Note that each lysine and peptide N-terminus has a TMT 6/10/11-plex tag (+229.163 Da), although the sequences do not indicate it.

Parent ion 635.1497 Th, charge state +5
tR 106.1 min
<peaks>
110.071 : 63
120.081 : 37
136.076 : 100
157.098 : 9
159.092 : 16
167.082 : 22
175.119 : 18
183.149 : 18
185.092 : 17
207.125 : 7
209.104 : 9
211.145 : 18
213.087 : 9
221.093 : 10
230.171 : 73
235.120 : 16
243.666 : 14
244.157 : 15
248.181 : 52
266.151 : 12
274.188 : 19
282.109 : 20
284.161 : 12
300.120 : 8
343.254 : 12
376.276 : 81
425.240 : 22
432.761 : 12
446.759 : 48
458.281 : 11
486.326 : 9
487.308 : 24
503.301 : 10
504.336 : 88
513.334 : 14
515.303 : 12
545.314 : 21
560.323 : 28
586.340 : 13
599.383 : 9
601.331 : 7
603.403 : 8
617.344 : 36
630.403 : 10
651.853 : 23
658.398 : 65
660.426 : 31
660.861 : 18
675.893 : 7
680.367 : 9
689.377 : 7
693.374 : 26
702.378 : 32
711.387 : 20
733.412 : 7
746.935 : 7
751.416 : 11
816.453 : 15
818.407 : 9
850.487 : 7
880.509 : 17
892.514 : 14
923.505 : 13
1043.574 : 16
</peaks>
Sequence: IDSIPHLNNSTPLVDPSVYGYGVQK
Certainty: very strong, 99%
Competing matches: none found
Calculated mass: 3170.7018 Da; Precursor error: +3.3 ppm; Explained intensity: 77%; Cleavages seen: 18 of 24; From protein: Far upstream element-binding protein 3 (FUBP3, Q96I24); Position in protein: 33-57; Order taken from the database: P5-H6, P12-L13, V14-D15, P16-V18, G20-Y21
Peak annotations: {"H immonium": 110.07, "Y immonium": 136.08, "int GV": 157.10, "int PS-H2O": 167.08, "int IP-CO": 183.15, "int PS": 185.09, "int PH-CO": 207.13, "int IP": 211.15, "int DP": 213.09, "int YG": 221.09, "cleaved tag": 230.17, "int PH": 235.12, "y2-NH3++": 244.16, "int PSV-H2O": 266.15, "int DPS-H2O": 282.11, "int PSV": 284.16, "int DPS": 300.12, "b1": 343.25, "y1": 376.28, "int PLVD": 425.24, "b6++": 446.76, "b2": 458.28, "y2-H2O": 486.33, "y2-NH3": 487.31, "b7++": 503.30, "y2": 504.34, "b3": 545.31, "b8++": 560.32, "y3": 603.40, "b9++": 617.34, "a4": 630.40, "b10-H2O++": 651.85, "b4": 658.40, "y4": 660.43, "b10++": 660.86, "b11-H2O++": 702.38, "b11++": 711.39, "b13++": 816.45, "y6": 880.51, "b6": 892.51, "b15++": 923.51, "y7": 1043.57}

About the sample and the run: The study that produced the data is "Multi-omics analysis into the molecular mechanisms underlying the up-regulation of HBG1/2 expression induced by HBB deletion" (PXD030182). The biological source of the sample is Homo sapiens. The study asks how homozygous knockout of HBB in the human erythroid progenitor cell line HUDEP2 leads to up-regulation of HBG1/2 (fetal globin). Wild-type and HBB-knockout cells (three biological replicates each) were compared by ATAC-seq, RNA-seq, TMT-labelled proteomics and TiO2-enriched phosphoproteomics. Recorded for this sample: strain: HUDEP2; material: cells; mixed conditions: wild type and HBB knockout. Cleaved with trypsin. Peptides were fragmented with HCD and the spectra were recorded on LTQ Orbitrap.